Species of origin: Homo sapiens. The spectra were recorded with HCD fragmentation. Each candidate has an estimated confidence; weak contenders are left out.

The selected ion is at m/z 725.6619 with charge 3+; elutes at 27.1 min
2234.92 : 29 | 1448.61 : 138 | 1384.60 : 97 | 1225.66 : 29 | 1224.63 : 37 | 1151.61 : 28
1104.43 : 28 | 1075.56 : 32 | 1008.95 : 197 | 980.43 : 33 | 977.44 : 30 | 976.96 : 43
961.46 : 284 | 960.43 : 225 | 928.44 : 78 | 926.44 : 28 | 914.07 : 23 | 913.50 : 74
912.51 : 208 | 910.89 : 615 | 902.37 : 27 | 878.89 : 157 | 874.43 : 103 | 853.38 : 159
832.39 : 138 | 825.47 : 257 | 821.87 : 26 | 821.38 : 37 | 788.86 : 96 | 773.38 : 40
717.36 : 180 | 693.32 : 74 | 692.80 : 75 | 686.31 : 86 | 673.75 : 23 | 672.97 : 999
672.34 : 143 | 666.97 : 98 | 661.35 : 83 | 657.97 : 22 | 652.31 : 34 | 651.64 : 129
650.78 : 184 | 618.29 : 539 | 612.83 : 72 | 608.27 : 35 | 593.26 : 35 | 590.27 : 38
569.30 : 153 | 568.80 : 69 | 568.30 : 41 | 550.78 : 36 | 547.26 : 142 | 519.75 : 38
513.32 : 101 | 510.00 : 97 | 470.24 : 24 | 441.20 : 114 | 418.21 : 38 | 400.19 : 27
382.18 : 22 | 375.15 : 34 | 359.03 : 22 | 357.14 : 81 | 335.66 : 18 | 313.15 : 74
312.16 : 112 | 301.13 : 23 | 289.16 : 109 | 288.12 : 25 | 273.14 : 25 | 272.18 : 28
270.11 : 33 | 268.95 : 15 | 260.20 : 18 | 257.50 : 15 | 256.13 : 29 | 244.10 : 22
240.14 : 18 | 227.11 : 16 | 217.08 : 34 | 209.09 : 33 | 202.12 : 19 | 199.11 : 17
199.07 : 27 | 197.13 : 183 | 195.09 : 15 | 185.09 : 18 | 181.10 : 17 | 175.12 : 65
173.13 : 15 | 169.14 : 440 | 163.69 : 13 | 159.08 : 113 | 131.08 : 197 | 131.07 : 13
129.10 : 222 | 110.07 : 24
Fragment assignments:
mz,ion
131.08,a2+
159.08,b2+
175.12,y1+
244.10,int(GGE)
256.13,b3+
289.16,y2+
301.13,y5-NH3++
312.16,int(PVD)
418.21,y3+
441.20,int(PVDE)
547.26,y4+
569.30,int(PVDEK)
590.27,b12-NH3++
618.29,y5+
672.97,y18+++
717.36,y6+
788.86,y14++
821.38,y15-CH4SO++
832.39,y7+
853.38,y15++
910.89,y16++
960.43,y17++
976.96,y18-CH4SO++
1008.95,y18++
1384.60,y13-CH4SO+
1448.61,y13+
Possible sequences:
* SAPVDEKPGGEEM[+15.9949]DVAEENR	almost certain, 99%
Molecular formula: C87H139N25O38S | Precursor mass error: +9.4 ppm | Explained intensity: 50% | From protein: Testis-specific Y-encoded-like protein 6 (TSPYL6, Q8N831) | Protein's organism: Homo sapiens | Neutral mass: 2173.964 Da | Stretches of unproven order: S1-A2, P8-M13